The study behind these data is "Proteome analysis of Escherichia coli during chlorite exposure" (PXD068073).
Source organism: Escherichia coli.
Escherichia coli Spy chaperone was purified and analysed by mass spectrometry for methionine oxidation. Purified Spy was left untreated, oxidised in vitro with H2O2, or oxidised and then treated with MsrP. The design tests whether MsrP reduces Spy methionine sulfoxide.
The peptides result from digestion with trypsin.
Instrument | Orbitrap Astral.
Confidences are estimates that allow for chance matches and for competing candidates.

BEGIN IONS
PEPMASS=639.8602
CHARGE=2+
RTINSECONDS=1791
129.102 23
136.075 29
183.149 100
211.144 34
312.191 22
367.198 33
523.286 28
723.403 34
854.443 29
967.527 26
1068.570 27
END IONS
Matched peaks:
367.198: y3 +YGK
523.286: y5 +GV
723.403: y7 +TV
854.443: y8 +M
967.527: y9 +L
1068.570: y10 +T
211.144: b2 +PL
312.191: b3 +T
129.102: y1-H2O
183.149: a2
136.075: imm Y
Best hit: PLTLMTVGVYGK 99%
Formula: C59H99N13O16S | Error: +0.4 ppm | Matched intensity: 100% | Bond coverage: 6 of 11 | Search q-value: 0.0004 | From protein: Protein-methionine-sulfoxide reductase catalytic subunit MsrP (msrP, Q8XB74) | Taxon: Escherichia coli | Order not shown by the fragments: P1-L2, T6-V7, G8-V9, Y10-K12